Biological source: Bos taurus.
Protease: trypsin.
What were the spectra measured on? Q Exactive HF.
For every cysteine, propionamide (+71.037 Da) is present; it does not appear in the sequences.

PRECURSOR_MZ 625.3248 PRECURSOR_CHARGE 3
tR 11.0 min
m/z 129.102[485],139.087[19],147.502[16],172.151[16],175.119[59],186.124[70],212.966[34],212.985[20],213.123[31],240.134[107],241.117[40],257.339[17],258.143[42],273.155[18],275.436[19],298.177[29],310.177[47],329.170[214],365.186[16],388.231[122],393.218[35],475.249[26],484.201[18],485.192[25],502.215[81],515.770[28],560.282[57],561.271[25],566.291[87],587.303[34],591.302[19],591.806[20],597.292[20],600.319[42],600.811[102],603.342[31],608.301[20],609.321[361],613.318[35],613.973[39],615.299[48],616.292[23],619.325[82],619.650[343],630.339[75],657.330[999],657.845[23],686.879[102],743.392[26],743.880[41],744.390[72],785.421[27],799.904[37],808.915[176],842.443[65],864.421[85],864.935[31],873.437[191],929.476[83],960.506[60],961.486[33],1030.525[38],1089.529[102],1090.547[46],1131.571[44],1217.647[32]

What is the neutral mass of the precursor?
1872.953 Da, where the mass equals 3 times (m/z − 1.00728).

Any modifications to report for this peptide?
None.

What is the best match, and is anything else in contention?
KEEDIKTTSGKPGDNVR
Match confidence: very strong, 99%

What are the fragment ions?
ion	m/z
y1	175.119
internal GK	186.124
b2-H2O	240.134
b2-NH3	241.117
b2	258.143
internal SGK	273.155
y6^2	329.170
y3	388.231
y7^2	393.218
b4-H2O	484.201
b4-NH3	485.192
b4	502.215
y10^2	515.770
y5	560.282
y11^2	566.291
a5	587.303
b5-H2O	597.292
b11-H2O^2	600.319
b11-NH3^2	600.811
b11^2	609.321
b5	615.299
p-H2O^3	619.325
p-NH3^3	619.650
y12^2	630.339
y6	657.330
b12^2	657.845
y13^2	686.879
b6	743.392
b14^2	743.880
y14^2	744.390
y7	785.421
y15-H2O^2	799.904
y15^2	808.915
y8	842.443
y16-H2O^2	864.421
y16-NH3^2	864.935
y16^2	873.437
y9	929.476
y10	1030.525
b10	1089.529
y11	1131.571
b11	1217.647

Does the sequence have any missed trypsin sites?
After K1 and K6; 2 in total.

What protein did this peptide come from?
Succinyl-CoA:3-ketoacid-coenzyme A transferase (OXCT1, A0A3Q1LIX4), residues 286 to 302.

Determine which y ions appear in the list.
y1, y3, y5, y6, y7, y8, y9, y10, y11, y12, y13, y14, y15 and y16.